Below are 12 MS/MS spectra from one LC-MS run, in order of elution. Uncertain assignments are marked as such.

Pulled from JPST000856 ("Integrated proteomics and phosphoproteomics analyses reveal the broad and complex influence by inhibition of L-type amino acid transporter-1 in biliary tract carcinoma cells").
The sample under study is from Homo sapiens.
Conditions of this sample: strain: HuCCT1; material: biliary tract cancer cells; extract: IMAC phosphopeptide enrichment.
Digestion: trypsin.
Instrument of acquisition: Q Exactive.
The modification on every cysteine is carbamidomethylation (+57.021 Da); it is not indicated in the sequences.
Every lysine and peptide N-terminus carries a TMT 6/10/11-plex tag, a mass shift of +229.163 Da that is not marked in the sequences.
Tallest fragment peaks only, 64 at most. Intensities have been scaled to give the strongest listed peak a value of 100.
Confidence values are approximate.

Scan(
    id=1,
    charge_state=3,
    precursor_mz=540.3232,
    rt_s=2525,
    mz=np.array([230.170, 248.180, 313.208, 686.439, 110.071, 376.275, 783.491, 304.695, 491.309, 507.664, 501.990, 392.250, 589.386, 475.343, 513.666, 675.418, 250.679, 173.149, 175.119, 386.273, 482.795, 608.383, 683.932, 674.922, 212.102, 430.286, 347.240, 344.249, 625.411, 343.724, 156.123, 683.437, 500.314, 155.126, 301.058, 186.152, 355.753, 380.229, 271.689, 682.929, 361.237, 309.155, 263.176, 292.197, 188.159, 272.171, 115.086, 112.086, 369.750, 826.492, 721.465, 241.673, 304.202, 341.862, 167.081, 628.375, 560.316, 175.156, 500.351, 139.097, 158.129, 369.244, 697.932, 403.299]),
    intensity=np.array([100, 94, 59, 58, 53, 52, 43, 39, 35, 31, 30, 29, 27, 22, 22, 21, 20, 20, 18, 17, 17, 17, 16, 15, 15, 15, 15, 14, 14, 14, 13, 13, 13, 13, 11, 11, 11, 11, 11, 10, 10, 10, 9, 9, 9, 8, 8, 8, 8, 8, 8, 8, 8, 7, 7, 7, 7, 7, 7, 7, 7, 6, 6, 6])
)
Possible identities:
  RRT[Phospho]LPPNVK: 99%
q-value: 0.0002 | Taxon: Homo sapiens
Fragment annotation:
230.170  whole tag
313.208  b3-H3PO4 2+
686.439  y4
376.275  y1
783.491  y5
507.664  parent-H3PO4 3+
392.250  y5 2+
589.386  y3
475.343  y2
386.273  b1
625.411  b3-H3PO4
343.724  y4 2+
271.689  b2 2+
309.155  PPN internal
263.176  b2-NH3 2+
112.086  imm. R-NH3
369.750  b4-H3PO4 2+

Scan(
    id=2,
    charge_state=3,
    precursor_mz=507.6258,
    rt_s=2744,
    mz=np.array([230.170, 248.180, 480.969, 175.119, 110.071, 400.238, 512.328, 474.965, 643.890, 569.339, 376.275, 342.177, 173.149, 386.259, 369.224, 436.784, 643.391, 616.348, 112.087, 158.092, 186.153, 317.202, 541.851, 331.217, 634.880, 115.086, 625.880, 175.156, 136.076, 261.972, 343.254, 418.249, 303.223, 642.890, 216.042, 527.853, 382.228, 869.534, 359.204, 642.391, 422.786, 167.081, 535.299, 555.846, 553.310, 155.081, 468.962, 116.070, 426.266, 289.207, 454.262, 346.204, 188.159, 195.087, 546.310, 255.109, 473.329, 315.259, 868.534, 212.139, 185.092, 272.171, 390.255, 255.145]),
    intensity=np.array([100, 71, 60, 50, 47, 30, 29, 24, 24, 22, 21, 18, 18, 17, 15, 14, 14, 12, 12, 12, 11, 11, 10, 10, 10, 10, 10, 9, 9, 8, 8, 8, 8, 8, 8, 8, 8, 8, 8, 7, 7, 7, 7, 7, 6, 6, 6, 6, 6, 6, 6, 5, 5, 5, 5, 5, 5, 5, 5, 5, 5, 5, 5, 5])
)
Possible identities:
  TS[Phospho]PKPLPSR: 90%
  T[Phospho]SPKPLPSR: 5%
The site of the modification is ambiguous.
Taxon: Homo sapiens
Fragment annotation for the first candidate:
230.170  whole tag
175.119  y1
400.238  b2-H3PO4
512.328  y7 2+
474.965  parent-H3PO4 3+
569.339  y5
342.177  y3-NH3
112.087  imm. R-NH3
158.092  y1-NH3
331.217  b1
303.223  a1
359.204  y3

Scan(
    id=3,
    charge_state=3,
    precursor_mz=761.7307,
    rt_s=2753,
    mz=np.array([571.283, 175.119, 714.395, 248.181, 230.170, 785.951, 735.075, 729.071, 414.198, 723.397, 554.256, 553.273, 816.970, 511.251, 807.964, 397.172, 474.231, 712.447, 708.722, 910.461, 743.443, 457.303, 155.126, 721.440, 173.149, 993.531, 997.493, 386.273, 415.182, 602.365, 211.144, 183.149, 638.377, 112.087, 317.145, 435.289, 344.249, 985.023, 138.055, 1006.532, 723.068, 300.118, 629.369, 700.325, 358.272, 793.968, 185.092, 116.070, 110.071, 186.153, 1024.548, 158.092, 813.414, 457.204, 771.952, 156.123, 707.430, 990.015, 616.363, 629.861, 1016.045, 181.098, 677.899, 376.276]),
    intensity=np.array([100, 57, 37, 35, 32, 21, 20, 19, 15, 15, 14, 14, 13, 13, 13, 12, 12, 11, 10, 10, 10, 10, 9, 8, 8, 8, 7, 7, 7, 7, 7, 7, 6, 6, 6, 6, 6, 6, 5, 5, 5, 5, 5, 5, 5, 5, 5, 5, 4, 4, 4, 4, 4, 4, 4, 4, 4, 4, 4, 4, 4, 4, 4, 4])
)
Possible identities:
  RKTS[Phospho]SSTSPLEPPSDR: 60%
  RKT[Phospho]SSSTSPLEPPSDR: 30%
The site of the modification is ambiguous.
Taxon: Homo sapiens
Fragment annotation for the first candidate:
571.283  y5
175.119  y1
230.170  whole tag
729.071  parent-H3PO4 3+
554.256  y5-NH3
553.273  y5-H2O
807.964  b11-H3PO4 2+
397.172  PPSD internal
474.231  y4
910.461  y8
743.443  b10-H3PO4 2+
457.303  b4-H3PO4 2+
997.493  y9
386.273  b1
211.144  PL internal
183.149  PL-CO internal
638.377  b8-H3PO4 2+
112.087  imm. R-NH3
300.118  PSD internal
700.325  y6
358.272  a1
185.092  SP internal
158.092  y1-NH3
813.414  y7
457.204  y4-NH3

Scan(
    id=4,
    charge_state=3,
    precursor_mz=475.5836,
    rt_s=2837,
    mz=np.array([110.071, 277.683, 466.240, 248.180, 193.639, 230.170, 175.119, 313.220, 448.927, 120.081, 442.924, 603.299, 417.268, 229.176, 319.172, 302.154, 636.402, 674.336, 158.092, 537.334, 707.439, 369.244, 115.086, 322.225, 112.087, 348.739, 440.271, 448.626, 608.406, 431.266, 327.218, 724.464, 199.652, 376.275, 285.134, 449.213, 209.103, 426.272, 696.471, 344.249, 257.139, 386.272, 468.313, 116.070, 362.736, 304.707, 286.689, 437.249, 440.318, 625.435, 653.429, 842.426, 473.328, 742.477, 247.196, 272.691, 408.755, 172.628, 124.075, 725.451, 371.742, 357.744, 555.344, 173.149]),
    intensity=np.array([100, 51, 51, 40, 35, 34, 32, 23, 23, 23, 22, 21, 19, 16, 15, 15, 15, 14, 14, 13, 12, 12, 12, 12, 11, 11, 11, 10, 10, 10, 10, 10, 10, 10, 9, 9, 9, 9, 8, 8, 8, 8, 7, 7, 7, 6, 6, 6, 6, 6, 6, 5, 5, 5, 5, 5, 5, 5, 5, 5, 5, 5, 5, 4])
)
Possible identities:
  RVS[Phospho]VAHFGSR: 99%
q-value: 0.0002 | Taxon: Homo sapiens
Fragment annotation:
110.071  imm. H
277.683  b3-H3PO4 2+
466.240  y4
193.639  b1 2+
230.170  whole tag
175.119  y1
120.081  imm. F
442.924  parent-H3PO4 3+
603.299  y5
319.172  y3
302.154  y5 2+
674.336  y6
158.092  y1-NH3
112.087  imm. R-NH3
431.266  b6-H3PO4 2+
327.218  b4-H3PO4 2+
724.464  b5-H3PO4
285.134  HF internal
449.213  y4-NH3
209.103  AH internal
257.139  HF-CO internal
386.272  b1
468.313  b2-NH3
362.736  b5-H3PO4 2+
653.429  b4-H3PO4
842.426  y8-H3PO4

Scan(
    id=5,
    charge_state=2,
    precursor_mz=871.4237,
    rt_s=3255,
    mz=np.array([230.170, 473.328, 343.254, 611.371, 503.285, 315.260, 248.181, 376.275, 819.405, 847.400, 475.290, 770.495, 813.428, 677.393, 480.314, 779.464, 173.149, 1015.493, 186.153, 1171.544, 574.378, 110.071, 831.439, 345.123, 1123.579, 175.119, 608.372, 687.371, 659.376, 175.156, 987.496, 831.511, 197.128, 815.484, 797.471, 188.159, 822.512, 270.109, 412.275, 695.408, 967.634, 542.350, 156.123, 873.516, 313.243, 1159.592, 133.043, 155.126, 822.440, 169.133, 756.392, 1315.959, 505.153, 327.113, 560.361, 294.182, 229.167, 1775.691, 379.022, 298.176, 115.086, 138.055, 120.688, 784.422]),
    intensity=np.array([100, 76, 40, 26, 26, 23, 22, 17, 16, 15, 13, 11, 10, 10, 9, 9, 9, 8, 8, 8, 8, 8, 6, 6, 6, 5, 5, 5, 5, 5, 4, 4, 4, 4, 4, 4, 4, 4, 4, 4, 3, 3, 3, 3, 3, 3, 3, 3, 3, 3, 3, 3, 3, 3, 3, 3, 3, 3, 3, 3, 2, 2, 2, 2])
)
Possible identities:
  LCPSCPAS[Phospho]SPK: 70%
  LCPSCPASS[Phospho]PK: 30%
The site of the modification is ambiguous.
Taxon: Homo sapiens
Fragment annotation for the first candidate:
230.170  whole tag
473.328  y2
343.254  b1
503.285  b2
315.260  a1
376.275  y1
819.405  a5
847.400  b5
475.290  a2
1015.493  b7
1171.544  b9-H3PO4
345.123  CPS internal
687.371  b4
659.376  a4
987.496  a7
797.471  y6-H3PO4
542.350  y3-H2O
133.043  imm. C(cam)
822.440  parent-H3PO4 2+
505.153  CPSC internal
327.113  CPS-H2O internal
560.361  y3

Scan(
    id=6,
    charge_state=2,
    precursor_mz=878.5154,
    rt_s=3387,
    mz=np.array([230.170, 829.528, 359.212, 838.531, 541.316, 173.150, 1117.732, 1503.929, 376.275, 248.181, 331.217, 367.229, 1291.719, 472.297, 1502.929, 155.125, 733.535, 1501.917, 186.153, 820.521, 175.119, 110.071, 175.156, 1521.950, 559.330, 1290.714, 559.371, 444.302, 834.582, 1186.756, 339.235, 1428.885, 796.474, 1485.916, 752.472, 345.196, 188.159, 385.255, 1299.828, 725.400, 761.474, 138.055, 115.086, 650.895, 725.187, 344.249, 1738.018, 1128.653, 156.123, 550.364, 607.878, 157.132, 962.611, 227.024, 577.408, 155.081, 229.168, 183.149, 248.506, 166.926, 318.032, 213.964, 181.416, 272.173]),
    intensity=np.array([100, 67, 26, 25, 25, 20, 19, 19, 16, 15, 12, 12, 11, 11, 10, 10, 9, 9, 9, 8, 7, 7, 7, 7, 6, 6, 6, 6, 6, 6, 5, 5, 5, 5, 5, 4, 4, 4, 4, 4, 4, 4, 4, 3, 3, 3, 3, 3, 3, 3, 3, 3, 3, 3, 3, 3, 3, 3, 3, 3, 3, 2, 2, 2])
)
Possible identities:
  EIS[Phospho]PSVTKK: 95%
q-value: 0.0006 | Taxon: Homo sapiens
Fragment annotation:
230.170  whole tag
829.528  parent-H3PO4 2+
359.212  b1
541.316  b3-H3PO4
1117.732  y6
376.275  y1
331.217  a1
472.297  b2
733.535  y2
559.371  y6 2+
444.302  a2
834.582  y3
1186.756  y7-H3PO4
725.400  b5-H3PO4
550.364  y6-H2O 2+

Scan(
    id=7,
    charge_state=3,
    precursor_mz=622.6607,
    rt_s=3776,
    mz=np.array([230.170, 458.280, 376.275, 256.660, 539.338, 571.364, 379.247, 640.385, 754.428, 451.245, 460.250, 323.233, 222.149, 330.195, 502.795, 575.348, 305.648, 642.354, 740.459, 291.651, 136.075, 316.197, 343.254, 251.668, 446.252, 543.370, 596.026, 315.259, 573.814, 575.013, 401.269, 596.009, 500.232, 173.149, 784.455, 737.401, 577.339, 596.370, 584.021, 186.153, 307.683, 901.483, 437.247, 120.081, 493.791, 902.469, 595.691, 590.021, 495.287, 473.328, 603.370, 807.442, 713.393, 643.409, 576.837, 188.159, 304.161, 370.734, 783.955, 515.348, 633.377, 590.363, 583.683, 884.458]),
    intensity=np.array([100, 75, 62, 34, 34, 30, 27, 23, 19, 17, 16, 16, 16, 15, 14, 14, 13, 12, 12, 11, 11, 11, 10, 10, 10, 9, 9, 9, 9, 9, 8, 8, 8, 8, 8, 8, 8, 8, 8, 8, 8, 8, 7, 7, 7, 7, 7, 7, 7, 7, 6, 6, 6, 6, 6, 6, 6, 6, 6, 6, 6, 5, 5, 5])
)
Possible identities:
  GRS[Phospho]FAGNLNTYK: 99%
Taxon: Homo sapiens
Fragment annotation:
230.170  whole tag
376.275  y1
256.660  b3-H3PO4 2+
539.338  y2
640.385  y3
754.428  y4
451.245  b7-H3PO4 2+
222.149  b2 2+
330.195  b4-H3PO4 2+
305.648  b3 2+
136.075  imm. Y
500.232  b7 2+
737.401  y4-NH3
901.483  b7-H3PO4
120.081  imm. F

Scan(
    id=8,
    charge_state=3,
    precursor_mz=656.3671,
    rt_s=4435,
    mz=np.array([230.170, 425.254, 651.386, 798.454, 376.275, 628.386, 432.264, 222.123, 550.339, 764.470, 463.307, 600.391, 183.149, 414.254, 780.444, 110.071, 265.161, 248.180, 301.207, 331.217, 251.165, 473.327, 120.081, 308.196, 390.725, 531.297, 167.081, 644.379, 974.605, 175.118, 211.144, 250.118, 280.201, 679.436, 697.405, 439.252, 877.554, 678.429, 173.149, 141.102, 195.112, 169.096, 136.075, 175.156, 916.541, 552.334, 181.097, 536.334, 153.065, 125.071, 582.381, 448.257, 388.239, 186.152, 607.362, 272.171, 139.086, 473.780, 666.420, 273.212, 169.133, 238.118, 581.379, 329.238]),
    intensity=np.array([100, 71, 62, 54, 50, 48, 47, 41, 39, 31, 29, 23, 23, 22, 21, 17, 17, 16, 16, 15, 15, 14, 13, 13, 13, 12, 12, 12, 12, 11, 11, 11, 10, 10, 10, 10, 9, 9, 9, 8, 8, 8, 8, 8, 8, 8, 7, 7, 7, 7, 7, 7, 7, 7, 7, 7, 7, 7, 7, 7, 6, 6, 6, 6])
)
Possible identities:
  TTPVST[Phospho]PPLLTSSK: 65%
  TTPVS[Phospho]TPPLLTSSK: 30%
The site of the modification is ambiguous.
Taxon: Homo sapiens
Fragment annotation for the first candidate:
230.170  whole tag
651.386  y4
798.454  b6-H3PO4
376.275  y1
628.386  b4
432.264  b2
550.339  y3
764.470  y5
463.307  y2
600.391  a4
414.254  b2-H2O
331.217  b1
308.196  PPL internal
974.605  y7
697.405  b5-H2O
877.554  y6
536.334  y8 2+

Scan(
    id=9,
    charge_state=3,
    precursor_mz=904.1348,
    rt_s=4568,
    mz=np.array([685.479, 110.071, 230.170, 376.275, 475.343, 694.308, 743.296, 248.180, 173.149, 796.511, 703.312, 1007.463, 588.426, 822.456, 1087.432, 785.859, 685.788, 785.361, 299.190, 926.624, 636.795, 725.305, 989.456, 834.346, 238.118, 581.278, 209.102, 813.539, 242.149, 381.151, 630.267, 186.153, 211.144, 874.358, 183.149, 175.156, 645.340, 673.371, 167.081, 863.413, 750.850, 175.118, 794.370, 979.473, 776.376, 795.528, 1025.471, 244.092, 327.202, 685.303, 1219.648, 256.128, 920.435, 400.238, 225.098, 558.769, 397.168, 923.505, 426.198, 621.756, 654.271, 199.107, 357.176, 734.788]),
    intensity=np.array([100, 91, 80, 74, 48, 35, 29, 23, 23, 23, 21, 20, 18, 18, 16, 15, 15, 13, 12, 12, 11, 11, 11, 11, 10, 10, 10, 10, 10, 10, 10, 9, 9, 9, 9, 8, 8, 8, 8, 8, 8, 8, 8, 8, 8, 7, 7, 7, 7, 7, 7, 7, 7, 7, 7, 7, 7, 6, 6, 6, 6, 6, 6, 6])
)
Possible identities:
  S[Phospho]TSSAMSGSHQDLSVIQPIVK: 95%
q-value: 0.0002 | Taxon: Homo sapiens
Fragment annotation:
685.479  y4
110.071  imm. H
230.170  whole tag
376.275  y1
475.343  y2
694.308  b12-H3PO4 2+
743.296  b12 2+
796.511  y5-NH3
1007.463  b9-H3PO4
588.426  y3
1087.432  b9-H2O
685.788  b11 2+
926.624  y6
636.795  b11-H3PO4 2+
725.305  b5-H2O
834.346  b14-H2O 2+
813.539  y5
242.149  IQ internal
381.151  HQD internal
211.144  PI internal
874.358  b6
183.149  PI-CO internal
645.340  b5-H3PO4
863.413  b7-H3PO4
750.850  b13-H3PO4 2+
794.370  b14-H3PO4 2+
776.376  b6-H3PO4
244.092  QD internal
920.435  b8-H3PO4
400.238  b2-H3PO4
225.098  SH internal
397.168  b1
621.756  b10 2+
654.271  b4-H2O
357.176  QDL internal
734.788  b12-NH3 2+

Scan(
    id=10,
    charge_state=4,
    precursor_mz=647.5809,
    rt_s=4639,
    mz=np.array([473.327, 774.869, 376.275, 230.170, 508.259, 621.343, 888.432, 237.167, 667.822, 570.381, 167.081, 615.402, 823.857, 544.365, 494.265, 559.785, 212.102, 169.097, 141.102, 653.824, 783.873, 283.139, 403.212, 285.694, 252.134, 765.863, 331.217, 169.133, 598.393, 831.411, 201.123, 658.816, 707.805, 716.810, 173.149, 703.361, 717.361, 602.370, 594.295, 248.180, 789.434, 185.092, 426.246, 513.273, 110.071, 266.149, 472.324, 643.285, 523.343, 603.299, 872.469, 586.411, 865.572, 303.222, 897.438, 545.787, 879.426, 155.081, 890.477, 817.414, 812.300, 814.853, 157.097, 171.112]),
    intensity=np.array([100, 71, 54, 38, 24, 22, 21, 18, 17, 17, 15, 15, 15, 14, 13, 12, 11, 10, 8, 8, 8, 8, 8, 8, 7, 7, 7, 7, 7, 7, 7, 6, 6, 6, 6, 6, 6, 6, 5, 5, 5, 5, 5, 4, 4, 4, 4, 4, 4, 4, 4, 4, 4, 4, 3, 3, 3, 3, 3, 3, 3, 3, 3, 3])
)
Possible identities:
  TGTCRIS[Phospho]MSEVDLNVAAPK: 95%
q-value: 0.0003 | Taxon: Homo sapiens
Fragment annotation:
473.327  y2
774.869  b12-H3PO4 2+
376.275  y1
230.170  whole tag
888.432  b14-H3PO4 2+
237.167  y2 2+
667.822  b10-H3PO4 2+
615.402  y4
823.857  b12 2+
544.365  y3
494.265  b7-H3PO4 2+
559.785  b8-H3PO4 2+
169.097  AP internal
141.102  AP-CO internal
403.212  b5 2+
331.217  b1
831.411  b13-H3PO4 2+
707.805  b10-H2O 2+
716.810  b10 2+
717.361  b11-H3PO4 2+
643.285  b9-H2O 2+
603.299  b9-H3PO4 2+
303.222  a1
814.853  b12-H2O 2+
171.112  VA internal

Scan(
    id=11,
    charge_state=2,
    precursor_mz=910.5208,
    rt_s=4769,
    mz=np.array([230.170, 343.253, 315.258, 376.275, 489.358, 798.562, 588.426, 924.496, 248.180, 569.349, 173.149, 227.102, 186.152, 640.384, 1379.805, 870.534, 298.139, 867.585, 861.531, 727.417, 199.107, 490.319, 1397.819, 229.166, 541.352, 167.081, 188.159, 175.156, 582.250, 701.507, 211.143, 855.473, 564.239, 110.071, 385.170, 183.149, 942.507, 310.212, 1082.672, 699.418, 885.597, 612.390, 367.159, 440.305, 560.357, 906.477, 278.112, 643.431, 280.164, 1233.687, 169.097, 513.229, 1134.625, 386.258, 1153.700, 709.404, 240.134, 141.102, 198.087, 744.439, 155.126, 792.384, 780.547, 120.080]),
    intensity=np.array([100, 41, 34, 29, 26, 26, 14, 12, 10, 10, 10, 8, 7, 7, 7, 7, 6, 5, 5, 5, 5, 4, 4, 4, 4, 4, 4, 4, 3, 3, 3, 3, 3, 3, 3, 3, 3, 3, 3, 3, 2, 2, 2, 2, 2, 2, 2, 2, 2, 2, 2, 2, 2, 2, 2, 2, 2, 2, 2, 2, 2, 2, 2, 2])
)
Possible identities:
  LPEASQS[Phospho]PLVLK: 99%
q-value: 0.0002 | Taxon: Homo sapiens
Fragment annotation:
230.170  whole tag
343.253  b1
315.258  a1
376.275  y1
489.358  y2
798.562  y5
588.426  y3
924.496  b7-H3PO4
569.349  b3
227.102  PE internal
640.384  b4
1379.805  y11-H3PO4
298.139  PEA internal
867.585  y6-H3PO4
861.531  parent-H3PO4 2+
727.417  b5
199.107  PE-CO internal
541.352  a3
701.507  y4
211.143  PL internal
855.473  b6
385.170  PEAS internal
183.149  PL-CO internal
310.212  PLV internal
1082.672  y8-H3PO4
699.418  a5
612.390  a4
440.305  b2
513.229  PEASQ internal
1134.625  b9-H3PO4
1153.700  y9-H3PO4
709.404  b5-H2O

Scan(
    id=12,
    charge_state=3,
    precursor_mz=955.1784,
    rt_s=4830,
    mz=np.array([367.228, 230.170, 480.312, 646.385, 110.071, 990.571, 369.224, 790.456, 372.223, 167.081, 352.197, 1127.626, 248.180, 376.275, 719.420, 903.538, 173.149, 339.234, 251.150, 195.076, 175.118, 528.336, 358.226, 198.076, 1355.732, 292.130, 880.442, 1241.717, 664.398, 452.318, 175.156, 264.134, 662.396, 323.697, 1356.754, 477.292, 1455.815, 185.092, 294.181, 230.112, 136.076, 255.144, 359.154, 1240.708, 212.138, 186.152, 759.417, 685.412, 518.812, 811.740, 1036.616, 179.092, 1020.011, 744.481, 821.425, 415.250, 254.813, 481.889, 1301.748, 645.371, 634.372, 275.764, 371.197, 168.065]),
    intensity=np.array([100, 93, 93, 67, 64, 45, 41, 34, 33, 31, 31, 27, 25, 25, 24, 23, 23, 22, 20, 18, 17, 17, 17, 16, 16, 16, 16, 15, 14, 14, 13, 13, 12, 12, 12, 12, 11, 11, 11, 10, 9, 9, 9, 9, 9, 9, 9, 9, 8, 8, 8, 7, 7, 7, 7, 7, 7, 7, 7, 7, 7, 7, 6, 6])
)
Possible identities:
  HLPS[Phospho]PPLTQEVDLHSIAGPPVPPR: 99%
Taxon: Homo sapiens
Fragment annotation:
367.228  b1
230.170  whole tag
480.312  b2
646.385  b4-H3PO4
110.071  imm. H
990.571  y10
369.224  y3
790.456  y8
372.223  b5-H3PO4 2+
352.197  y3-NH3
1127.626  y11
719.420  y7
903.538  y9
339.234  a1
251.150  LH internal
175.118  y1
1355.732  y13
452.318  a2
662.396  y6
323.697  b4-H3PO4 2+
477.292  b7-H3PO4 2+
294.181  PPV internal
230.112  TQ internal
255.144  y2-NH3
359.154  TQE internal
1240.708  y12
645.371  y6-NH3